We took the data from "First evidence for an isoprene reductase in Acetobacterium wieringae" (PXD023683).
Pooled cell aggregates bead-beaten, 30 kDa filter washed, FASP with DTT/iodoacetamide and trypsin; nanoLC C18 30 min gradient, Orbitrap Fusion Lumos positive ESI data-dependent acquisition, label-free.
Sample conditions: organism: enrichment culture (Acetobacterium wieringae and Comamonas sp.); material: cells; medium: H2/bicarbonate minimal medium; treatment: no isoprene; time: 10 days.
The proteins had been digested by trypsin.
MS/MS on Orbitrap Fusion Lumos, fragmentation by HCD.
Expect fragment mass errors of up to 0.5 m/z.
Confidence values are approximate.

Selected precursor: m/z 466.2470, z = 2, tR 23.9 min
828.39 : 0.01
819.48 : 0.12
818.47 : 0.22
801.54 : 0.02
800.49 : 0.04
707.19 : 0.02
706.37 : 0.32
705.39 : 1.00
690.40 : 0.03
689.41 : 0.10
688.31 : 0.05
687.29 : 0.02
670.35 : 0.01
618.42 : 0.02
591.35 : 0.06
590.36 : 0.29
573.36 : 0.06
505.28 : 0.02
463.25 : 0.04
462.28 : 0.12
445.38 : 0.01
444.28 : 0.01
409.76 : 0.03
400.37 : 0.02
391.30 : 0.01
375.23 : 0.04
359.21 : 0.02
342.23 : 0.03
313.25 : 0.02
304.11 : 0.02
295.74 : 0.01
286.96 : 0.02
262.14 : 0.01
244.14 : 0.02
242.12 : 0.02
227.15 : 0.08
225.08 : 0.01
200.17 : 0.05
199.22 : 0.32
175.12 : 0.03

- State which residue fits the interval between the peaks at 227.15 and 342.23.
  The spacing comes out at 115.08. That corresponds to aspartate (D), residue mass 115.03.

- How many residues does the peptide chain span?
  Number of residues: 8.

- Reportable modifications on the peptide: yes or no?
  No, none.

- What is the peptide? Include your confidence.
  1. LLDQSAER (confidence 0.99)

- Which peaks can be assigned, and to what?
  175.12	y1
199.22	a2
227.15	b2
342.23	b3
375.23	y3
409.76	y7 2+
462.28	y4
463.25	y4 M+1
573.36	y5-NH3
590.36	y5
591.35	y5 M+1
687.29	y6-H2O
688.31	y6-NH3
705.39	y6
706.37	y6 M+1
800.49	y7-H2O
801.54	y7-H2O M+1
818.47	y7
819.48	y7 M+1

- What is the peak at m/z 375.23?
  m/z 375.23 is y3: the last 3 residues (AER), charge 1+.